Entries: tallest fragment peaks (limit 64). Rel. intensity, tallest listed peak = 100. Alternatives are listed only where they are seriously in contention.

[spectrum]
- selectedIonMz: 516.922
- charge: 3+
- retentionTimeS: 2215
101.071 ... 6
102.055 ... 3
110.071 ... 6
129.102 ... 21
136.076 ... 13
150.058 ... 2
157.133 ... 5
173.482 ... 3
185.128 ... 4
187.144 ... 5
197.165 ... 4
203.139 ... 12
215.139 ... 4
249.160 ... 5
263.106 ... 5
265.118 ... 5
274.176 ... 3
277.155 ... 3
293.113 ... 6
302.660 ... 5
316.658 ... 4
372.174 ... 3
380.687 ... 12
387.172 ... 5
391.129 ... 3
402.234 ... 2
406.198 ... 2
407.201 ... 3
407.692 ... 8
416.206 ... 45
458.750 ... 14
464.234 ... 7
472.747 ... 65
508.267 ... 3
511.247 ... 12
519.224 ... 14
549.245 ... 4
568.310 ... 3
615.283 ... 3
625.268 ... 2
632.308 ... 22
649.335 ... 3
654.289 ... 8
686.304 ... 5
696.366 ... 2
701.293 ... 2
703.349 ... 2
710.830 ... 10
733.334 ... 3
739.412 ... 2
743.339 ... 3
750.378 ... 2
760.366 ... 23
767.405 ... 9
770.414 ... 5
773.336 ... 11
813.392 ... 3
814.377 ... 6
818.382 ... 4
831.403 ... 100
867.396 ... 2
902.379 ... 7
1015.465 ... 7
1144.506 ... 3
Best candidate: KLYELESHRDQM
Confidence in the match: high
Modified residues: none
Elemental formula: C66H105N19O22S
Backbone bonds with an ion: 9 of 11
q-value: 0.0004
Protein's organism: Homo sapiens
Neutral mass: 1547.744 Da
Fragment assignments: [(101.071, "Imm-Q"), (102.055, "Imm-E"), (110.071, "Imm-H"), (136.076, "Imm-Y"), (150.058, "y_1"), (387.172, "y_6++"), (511.247, "p-NH3+++"), (549.245, "y_4"), (654.289, "y_10++"), (686.304, "y_5"), (710.830, "y_11++"), (773.336, "y_6"), (902.379, "y_7"), (1015.465, "y_8"), (1144.506, "y_9")]

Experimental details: Taxonomy: Homo sapiens. The sample: run type: fraction series; strain: SK-N-MC expressing HLA-A*02:01; material: cells; health: Ewing sarcoma; treatment: interferon gamma; dose: 100 IU/mL; time: 24 h; extract: HLA class I peptides (bb7.2 immunoprecipitation); fraction: 6. Enzyme: none (no digestion step). The peptide ions were fragmented by HCD; the mass spectrometer was Orbitrap Fusion.